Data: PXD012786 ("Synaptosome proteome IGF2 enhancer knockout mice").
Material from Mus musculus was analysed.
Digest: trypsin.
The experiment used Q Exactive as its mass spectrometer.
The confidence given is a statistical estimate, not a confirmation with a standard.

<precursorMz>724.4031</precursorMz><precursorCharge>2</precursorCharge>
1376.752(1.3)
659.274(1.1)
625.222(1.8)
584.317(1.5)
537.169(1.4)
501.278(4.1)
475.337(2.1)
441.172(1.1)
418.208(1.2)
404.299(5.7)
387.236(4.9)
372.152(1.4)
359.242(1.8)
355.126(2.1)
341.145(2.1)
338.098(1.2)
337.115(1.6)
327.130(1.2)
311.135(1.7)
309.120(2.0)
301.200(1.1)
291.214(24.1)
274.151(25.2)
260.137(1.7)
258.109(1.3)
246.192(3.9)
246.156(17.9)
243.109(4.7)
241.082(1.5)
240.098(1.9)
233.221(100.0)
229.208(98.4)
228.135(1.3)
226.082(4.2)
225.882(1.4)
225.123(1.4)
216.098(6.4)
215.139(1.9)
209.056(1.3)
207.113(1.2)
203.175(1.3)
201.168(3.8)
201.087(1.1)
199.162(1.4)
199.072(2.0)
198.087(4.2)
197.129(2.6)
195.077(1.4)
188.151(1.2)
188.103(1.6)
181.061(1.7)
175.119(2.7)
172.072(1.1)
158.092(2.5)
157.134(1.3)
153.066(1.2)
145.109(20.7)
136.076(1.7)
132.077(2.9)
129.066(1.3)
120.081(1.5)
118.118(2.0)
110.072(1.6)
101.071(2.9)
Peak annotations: 101.071 (imm Q), 145.109 (cleaved tag), 246.156 (a1), 274.151 (b1), 291.214 (y1), 359.242 (a2), 372.152 (int NQE), 387.236 (b2), 404.299 (y2), 475.337 (y3), 501.278 (b3), 584.317 (b4-H2O)
Peptide call: (+144.10)-EINTNQEALK(+144.10) [0.99]
Elemental formula: C56[13C]6H106N16[15N]2O21; Backbone bonds with an ion: 6 of 9; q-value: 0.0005; Protein's organism: Mus musculus; Order not shown by the fragments: T4-E7